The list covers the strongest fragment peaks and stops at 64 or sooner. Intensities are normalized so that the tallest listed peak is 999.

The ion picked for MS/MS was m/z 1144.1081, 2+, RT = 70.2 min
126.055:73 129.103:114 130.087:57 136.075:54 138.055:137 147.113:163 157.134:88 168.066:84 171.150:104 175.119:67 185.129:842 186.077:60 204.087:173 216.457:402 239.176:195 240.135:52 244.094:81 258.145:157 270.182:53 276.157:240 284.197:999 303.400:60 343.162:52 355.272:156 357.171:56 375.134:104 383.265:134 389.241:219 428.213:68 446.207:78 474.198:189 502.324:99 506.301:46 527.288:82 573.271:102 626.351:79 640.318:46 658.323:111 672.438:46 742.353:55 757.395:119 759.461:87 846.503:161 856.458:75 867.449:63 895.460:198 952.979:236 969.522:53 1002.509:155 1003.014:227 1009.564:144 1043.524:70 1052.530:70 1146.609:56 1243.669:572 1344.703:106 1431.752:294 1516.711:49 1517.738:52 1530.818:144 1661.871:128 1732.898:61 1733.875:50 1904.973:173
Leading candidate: LAVVN[Deamidated]GAMVSTPHYSSGLLIEK
Match confidence: 98%
Formula: C102H167N25O32S
Theoretical neutral mass: 2286.1930 Da
Mass error: +3.8 ppm
Protein: Mucin-2 (Muc2, Q80Z19)
Position in protein: 106-127
Species: Mus musculus
Observed mass: 2286.202 Da
Residues the ladder does not order: L1-A2, G17-L18
Fragment annotation: 129.103 -> y1-H2O, 130.087 -> y1-NH3, 136.075 -> immonium Y, 147.113 -> y1, 157.134 -> a2, 185.129 -> b2, 244.094 -> int N[Deamidated]GA, 258.145 -> y2-H2O, 270.182 -> int AVV, 276.157 -> y2, 284.197 -> b3, 343.162 -> int VN[Deamidated]GA, 355.272 -> a4, 375.134 -> int N[Deamidated]GAM, 383.265 -> b4, 389.241 -> y3, 502.324 -> y4, 626.351 -> b7, 672.438 -> y6, 757.395 -> b8, 759.461 -> y7, 846.503 -> y8, 856.458 -> b9, 895.460 -> y17++, 952.979 -> y18++, 1002.509 -> y19++, 1003.014 -> y19++ 13C, 1009.564 -> y9, 1043.524 -> y20-NH3++, 1146.609 -> y10, 1243.669 -> y11, 1344.703 -> y12, 1431.752 -> y13, 1530.818 -> y14, 1661.871 -> y15, 1732.898 -> y16, 1904.973 -> y18

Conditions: Species listed for the study: Homo sapiens and Mus musculus. Digestion protease: trypsin. For these spectra the fragmentation method was HCD.